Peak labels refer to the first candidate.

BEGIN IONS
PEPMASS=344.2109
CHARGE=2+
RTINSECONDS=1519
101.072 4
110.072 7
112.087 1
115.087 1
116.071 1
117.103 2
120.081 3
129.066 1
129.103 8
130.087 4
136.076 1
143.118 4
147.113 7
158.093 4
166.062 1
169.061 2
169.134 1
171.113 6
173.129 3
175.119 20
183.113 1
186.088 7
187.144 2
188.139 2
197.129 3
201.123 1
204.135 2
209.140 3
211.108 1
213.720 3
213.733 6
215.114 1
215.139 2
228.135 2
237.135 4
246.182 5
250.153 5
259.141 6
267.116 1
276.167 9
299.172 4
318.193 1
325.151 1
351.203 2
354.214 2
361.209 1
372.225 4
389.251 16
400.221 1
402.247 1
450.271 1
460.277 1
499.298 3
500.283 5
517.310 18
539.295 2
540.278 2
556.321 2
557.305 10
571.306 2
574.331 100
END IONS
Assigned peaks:
| m/z | ion |
|---|---|
| 175.119 | y(1) +R |
| 389.251 | y(3) +TL |
| 517.310 | y(5) +AG |
| 574.331 | y(6) +G |
| 171.113 | b(2) +IG |
| 299.172 | b(4) +AG |
| 400.221 | b(5) +T |
| 158.093 | y(1)-NH3 |
| 372.225 | y(3)-NH3 |
| 499.298 | y(5)-H2O |
| 500.283 | y(5)-NH3 |
| 250.153 | y(5)-H2O 2+ |
| 556.321 | y(6)-H2O |
| 557.305 | y(6)-NH3 |
| 143.118 | a(2) |
| 101.072 | int GA-CO |
| 129.066 | int GA |
| 186.088 | int GAG |
| 187.144 | int TL-CO |
| 197.129 | int TL-H2O |
| 215.139 | int TL |
| 112.087 | R-NH3 immonium |
Sequence: IGAGTLR
Confidence: 55%
Other candidates: LGGIATR, 45%

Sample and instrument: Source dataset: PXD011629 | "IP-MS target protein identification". Experimental condition: material: SDS-PAGE gel band of immunoprecipitate; treatment: immunoprecipitation with monoclonal antibody; extract: antibody pull-down, in-gel digest. The sample was digested using trypsin. Fragmentation technique: HCD.